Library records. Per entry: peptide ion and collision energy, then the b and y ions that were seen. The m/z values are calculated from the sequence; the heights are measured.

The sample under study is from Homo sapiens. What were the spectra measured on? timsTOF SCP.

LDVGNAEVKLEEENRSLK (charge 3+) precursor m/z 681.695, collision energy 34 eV
peak(229.118, 4421) b2+
peak(309.190, 9999) y5++
peak(499.251, 6015) b5+
peak(559.296, 8622) y9++
peak(584.814, 7900) b11++
peak(623.344, 1522) y10++
peak(672.878, 8261) y11++
peak(737.399, 8041) y12++
peak(772.918, 5795) y13++
peak(829.939, 6015) y14++
peak(858.450, 7465) y15++
peak(875.458, 2536) y7+
peak(907.984, 5869) y16++
peak(926.494, 5942) b9+
peak(965.497, 5073) y17++
peak(1004.501, 4492) y8+
peak(1245.680, 1811) y10+

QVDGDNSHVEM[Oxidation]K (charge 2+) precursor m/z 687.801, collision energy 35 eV
peak(228.134, 8871) b2+
peak(294.148, 4929) y2+
peak(343.161, 4577) b3+
peak(423.191, 4155) y3+
peak(522.259, 3872) y4+
peak(659.318, 9999) y5+
peak(1032.442, 3520) y9+

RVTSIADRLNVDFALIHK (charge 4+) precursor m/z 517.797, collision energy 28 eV
peak(284.172, 4941) y2+
peak(397.256, 4023) y3+
peak(444.257, 4253) b4+
peak(506.799, 7817) b9++
peak(510.340, 5000) y4+
peak(557.341, 5517) b5+
peak(563.820, 5117) b10++
peak(581.377, 9999) y5+
peak(613.354, 7699) b11++
peak(670.868, 7817) b12++
peak(728.445, 6894) y6+
peak(743.405, 3217) b7+
peak(744.402, 4941) b13++
peak(756.420, 2932) y13++
peak(779.920, 8622) b14++
peak(843.472, 2126) y7+
peak(856.478, 4426) y15++